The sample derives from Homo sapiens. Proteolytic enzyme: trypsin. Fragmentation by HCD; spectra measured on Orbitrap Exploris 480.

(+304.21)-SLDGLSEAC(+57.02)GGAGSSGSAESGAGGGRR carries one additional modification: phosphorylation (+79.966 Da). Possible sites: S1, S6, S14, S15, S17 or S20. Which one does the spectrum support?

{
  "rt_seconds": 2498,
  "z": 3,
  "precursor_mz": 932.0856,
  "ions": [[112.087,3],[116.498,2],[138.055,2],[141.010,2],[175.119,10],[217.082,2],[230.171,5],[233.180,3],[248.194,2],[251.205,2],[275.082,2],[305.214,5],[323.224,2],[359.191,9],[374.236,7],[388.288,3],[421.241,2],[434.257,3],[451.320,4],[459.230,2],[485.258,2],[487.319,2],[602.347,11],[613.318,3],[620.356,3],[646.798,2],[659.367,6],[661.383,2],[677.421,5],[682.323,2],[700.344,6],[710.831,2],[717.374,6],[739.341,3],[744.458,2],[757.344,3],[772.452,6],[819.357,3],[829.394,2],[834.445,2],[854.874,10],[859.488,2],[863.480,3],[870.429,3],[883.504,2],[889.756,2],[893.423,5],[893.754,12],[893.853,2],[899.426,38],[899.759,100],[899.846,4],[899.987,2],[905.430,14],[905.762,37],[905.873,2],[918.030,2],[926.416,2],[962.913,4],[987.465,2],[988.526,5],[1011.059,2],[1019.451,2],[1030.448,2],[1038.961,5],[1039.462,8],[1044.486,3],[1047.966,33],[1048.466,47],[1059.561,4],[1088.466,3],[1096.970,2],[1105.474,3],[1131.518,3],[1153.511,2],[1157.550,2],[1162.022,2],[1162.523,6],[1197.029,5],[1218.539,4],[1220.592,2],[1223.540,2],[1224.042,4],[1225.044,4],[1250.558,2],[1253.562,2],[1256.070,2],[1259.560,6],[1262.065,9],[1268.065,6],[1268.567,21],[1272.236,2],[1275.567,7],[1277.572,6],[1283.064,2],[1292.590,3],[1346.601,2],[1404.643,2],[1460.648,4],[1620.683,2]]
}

The observation of b5 at 870.429, y22^2+ at 962.913 and y24^2+ at 1047.966 is consistent with S1 and inconsistent with S6. Evidence: y20^2+ at 854.874, y22^2+ at 962.913 and y24^2+ at 1047.966. Fits S1. Does not fit S14. A fit to y20^2+ at 854.874, y22^2+ at 962.913 and y24^2+ at 1047.966 is obtained with S1 and not with S15. It sits on S1: (+304.21)-S(+79.97)LDGLSEAC(+57.02)GGAGSSGSAESGAGGGRR.

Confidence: 0.99
Peak labels:
ion	m/z
parent-H3PO4^3+ isotope	899.759
y24^2+ isotope	1048.466
parent-H3PO4^3+	899.426
y24^2+	1047.966
b3-H3PO4	602.347
y20^2+	854.874
y1	175.119
y8^2+	359.191
y24-NH3^2+	1039.462
y15-NH3	1275.567
b5-H3PO4	772.452
y26^2+ isotope	1162.523
b4-H3PO4	659.367
y8-NH3	700.344
y8	717.374
b7-H3PO4	988.526
cleaved tag	305.214
y24-H2O^2+	1038.961
y18-NH3	1460.648
y22^2+	962.913
y14-NH3	1218.539
b8-H3PO4	1059.561
y7-NH3	613.318
b5	870.429
y13-NH3	1131.518
imm R-NH3	112.087
y12-NH3	1044.486
y18^2+	739.341
y25^2+	1105.474
b4	757.344
y15	1292.590
y19^2+	819.357
b6-H3PO4	859.488
y19-NH3	1620.683
parent-NH3^3+	926.416
y5-NH3	485.258
y26^2+	1162.022
y9-NH3	829.394
y16-NH3	1346.601
y25-NH3^2+	1096.970
b2-H3PO4	487.319
y11-NH3	987.465
y16^2+	682.323
y17^2+	710.831
y10^2+	459.230
internal C(+57.02)GG	275.082
y15^2+	646.798
b8	1157.550
y26-NH3^2+	1153.511
y23^2+	1019.451